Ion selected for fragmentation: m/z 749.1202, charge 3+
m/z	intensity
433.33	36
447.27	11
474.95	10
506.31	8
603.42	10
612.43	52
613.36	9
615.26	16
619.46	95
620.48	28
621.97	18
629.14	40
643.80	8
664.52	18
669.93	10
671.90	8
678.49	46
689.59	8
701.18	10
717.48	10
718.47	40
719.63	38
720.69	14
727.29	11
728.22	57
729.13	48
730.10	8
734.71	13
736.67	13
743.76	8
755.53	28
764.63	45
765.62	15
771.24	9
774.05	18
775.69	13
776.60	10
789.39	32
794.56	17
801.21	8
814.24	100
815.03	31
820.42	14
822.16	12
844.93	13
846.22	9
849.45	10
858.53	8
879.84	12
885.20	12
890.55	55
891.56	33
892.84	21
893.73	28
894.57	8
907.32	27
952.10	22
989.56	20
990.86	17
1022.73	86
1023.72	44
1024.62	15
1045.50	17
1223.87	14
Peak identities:
814.24 → b14^2
619.46 → y3
1022.73 → b8
890.55 → y6
612.43 → y9^2
678.49 → b11^2
764.63 → b13^2
1023.72 → b8 isotope
718.47 → y4
629.14 → b10^2
433.33 → y2
891.56 → y6 isotope
789.39 → y5
893.73 → b7
620.48 → y3 isotope
755.53 → b13-H2O^2
907.32 → b15^2
952.10 → y16^2
989.56 → y7
794.56 → b6
1223.87 → y9
894.57 → b7 isotope
Peptide call: [TMT6plex]-LAGPIIVEPHVTAVWGK[TMT6plex]
Confidence: 99%
Elemental formula: C101[13C]8H175N23[15N]2O25 | Monoisotopic mass: 2244.3400 Da | Precursor mass error: -0.5 ppm | Matched intensity: 59% | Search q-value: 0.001 | Source protein: Nectin-3 (NECTIN3, Q9NQS3) | Location: 56-72 | Observed mass: 2244.339 Da | Residues whose order the peaks leave open: A2-I6, P9-H10, G16-K17

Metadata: Sample origin: Homo sapiens. Digestion protease: trypsin. The measurements used Orbitrap Fusion as the mass spectrometer and CID for fragmentation. MS2 resolution: low (0.5 m/z tolerance).